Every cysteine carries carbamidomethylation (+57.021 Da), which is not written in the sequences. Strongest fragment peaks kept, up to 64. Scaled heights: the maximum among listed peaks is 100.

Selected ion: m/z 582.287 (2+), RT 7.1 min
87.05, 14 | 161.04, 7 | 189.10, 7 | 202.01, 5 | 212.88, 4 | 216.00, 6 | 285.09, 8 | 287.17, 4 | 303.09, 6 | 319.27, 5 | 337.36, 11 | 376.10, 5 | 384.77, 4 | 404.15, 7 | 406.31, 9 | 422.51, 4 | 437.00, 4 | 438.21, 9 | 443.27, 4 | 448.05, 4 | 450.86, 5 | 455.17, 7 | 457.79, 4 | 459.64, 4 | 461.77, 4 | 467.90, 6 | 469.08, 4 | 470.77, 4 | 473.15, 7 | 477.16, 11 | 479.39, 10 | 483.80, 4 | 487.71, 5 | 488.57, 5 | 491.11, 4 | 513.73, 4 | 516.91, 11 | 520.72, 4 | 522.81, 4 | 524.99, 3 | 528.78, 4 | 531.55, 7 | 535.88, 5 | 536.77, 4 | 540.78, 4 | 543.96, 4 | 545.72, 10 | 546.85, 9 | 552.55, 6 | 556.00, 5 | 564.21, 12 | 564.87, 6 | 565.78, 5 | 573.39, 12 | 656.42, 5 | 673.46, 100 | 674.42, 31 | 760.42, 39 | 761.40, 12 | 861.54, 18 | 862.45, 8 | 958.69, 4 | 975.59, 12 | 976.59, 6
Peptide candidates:
#1 TSNTSPVASGSR (prob. 99%)
Modifications: none
Calculated mass: 1162.5578 Da
Share of listed intensity explained: 56%
Measured neutral mass: 1162.559 Da
Order not fixed by the main ion series: T1-S2, P6-V7, G10-R12
Fragment ions:
- y3 +GSR, 319.27
- y4 +S, 406.31
- y5 +A, 477.16
- y7 +PV, 673.46
- y7++, 337.36
- y8 +S, 760.42
- y9 +T, 861.54
- y10 +N, 975.59
- b2 +TS, 189.10
- b3 +N, 303.09
- b4 +T, 404.15
- y7-NH3, 656.42
- y10-H2O++, 479.39
- b3-H2O, 285.09
- precursor-H2O++, 573.39
- y7 13C, 674.42
- y8 13C, 761.40
- y9 13C, 862.45
- y10 13C, 976.59

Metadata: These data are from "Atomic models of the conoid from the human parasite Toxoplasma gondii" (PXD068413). The material is from Toxoplasma gondii. Digest: trypsin. MS instrument: Orbitrap Eclipse. Fragment m/z values are accurate only to about 0.5.